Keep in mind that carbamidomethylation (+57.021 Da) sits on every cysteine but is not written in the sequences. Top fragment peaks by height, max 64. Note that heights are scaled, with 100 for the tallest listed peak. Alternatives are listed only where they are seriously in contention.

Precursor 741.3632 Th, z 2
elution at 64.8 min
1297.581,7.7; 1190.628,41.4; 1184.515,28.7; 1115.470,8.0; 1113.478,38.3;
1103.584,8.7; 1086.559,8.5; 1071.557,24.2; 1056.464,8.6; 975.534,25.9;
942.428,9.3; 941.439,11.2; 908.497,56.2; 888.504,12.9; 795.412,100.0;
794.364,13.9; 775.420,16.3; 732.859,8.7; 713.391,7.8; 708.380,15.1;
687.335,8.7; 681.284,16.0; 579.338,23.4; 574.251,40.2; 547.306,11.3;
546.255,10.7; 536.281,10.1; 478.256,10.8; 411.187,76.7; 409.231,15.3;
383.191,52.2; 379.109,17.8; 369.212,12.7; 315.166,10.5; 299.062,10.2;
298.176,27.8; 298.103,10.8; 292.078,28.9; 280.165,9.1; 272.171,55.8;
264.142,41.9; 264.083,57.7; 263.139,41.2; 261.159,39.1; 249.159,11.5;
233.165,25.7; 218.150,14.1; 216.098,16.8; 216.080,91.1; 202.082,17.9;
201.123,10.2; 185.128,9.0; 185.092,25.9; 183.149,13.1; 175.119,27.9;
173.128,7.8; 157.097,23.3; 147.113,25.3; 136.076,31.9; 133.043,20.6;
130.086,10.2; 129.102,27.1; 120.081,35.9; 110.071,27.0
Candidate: CMSQSLDLSELAK (99%)
Mods: only the fixed ones; Formula: C60H104N16O23S2; Calculated mass: 1480.6902 Da; Explained intensity: 21%; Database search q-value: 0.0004; Measured neutral mass: 1480.712 Da; Residues the ladder does not order: C1-M2, D7-L8, S9-L11
Assigned peaks:
1297.581,7.7 none; 1190.628,41.4 y11; 1184.515,28.7 none; 1115.470,8.0 none; 1113.478,38.3 none;
1103.584,8.7 none; 1086.559,8.5 y10-NH3; 1071.557,24.2 none; 1056.464,8.6 none; 975.534,25.9 y9;
942.428,9.3 none; 941.439,11.2 none; 908.497,56.2 none; 888.504,12.9 y8; 795.412,100.0 none;
794.364,13.9 none; 775.420,16.3 y7; 732.859,8.7 none; 713.391,7.8 none; 708.380,15.1 none;
687.335,8.7 none; 681.284,16.0 none; 579.338,23.4 none; 574.251,40.2 none; 547.306,11.3 y5;
546.255,10.7 none; 536.281,10.1 none; 478.256,10.8 none; 411.187,76.7 none; 409.231,15.3 none;
383.191,52.2 none; 379.109,17.8 b3; 369.212,12.7 none; 315.166,10.5 none; 299.062,10.2 none;
298.176,27.8 none; 298.103,10.8 none; 292.078,28.9 b2; 280.165,9.1 none; 272.171,55.8 none;
264.142,41.9 none; 264.083,57.7 a2; 263.139,41.2 none; 261.159,39.1 none; 249.159,11.5 none;
233.165,25.7 none; 218.150,14.1 y2; 216.098,16.8 none; 216.080,91.1 none; 202.082,17.9 none;
201.123,10.2 y2-NH3; 185.128,9.0 none; 185.092,25.9 none; 183.149,13.1 none; 175.119,27.9 none;
173.128,7.8 none; 157.097,23.3 none; 147.113,25.3 y1; 136.076,31.9 none; 133.043,20.6 a1;
130.086,10.2 y1-NH3; 129.102,27.1 y1-H2O; 120.081,35.9 none; 110.071,27.0 none

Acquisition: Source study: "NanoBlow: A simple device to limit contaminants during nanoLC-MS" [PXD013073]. The biological material was derived from Mus musculus. Sample details: material: brain tryptic digest; dose: 100 ng peptide injected. Digested with trypsin. The fragmentation method was HCD, and the measurements were made on Q Exactive.